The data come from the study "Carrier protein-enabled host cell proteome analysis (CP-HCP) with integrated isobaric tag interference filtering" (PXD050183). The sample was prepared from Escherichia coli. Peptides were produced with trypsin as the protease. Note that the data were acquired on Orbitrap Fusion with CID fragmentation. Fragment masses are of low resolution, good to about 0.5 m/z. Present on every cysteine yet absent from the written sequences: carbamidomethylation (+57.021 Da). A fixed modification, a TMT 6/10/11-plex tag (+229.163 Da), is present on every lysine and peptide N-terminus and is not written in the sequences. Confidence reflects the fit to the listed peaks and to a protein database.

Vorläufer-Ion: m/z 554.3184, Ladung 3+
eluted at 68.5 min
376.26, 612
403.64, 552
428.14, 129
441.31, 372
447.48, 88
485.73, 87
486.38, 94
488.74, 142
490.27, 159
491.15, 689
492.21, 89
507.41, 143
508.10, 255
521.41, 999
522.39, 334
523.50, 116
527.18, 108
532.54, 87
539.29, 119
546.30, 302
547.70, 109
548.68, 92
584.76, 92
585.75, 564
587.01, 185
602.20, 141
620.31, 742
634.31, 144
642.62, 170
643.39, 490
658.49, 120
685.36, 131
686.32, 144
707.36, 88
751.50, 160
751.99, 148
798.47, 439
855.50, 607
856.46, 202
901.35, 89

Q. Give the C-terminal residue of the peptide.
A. K (lysine).

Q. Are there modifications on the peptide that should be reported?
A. No modification to report.

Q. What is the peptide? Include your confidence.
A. AIAEALGWEDK
Conf.: 0.99
Lower-ranked matches: -

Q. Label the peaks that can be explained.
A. b8++ 521.41, y3 620.31, y2 491.15, y1 376.26, b7 855.50, b9++ 585.75, y4++ 403.64, b10++ 643.39, b6 798.47, b7 13C 856.46, b10-H2O++ 634.31, y6++ 488.74, b5 685.36, b7++ 428.14, y2 13C 492.21

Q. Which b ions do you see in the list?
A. b5, b6, b7, b8, b9 and b10.

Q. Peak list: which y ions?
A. y1, y2, y3, y4 and y6.

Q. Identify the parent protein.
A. GTPase Obg (obg, Q8X9K7), residues 299 to 309.

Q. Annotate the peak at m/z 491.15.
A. m/z 491.15 = y2; the last 2 residues (DK), charge 1+.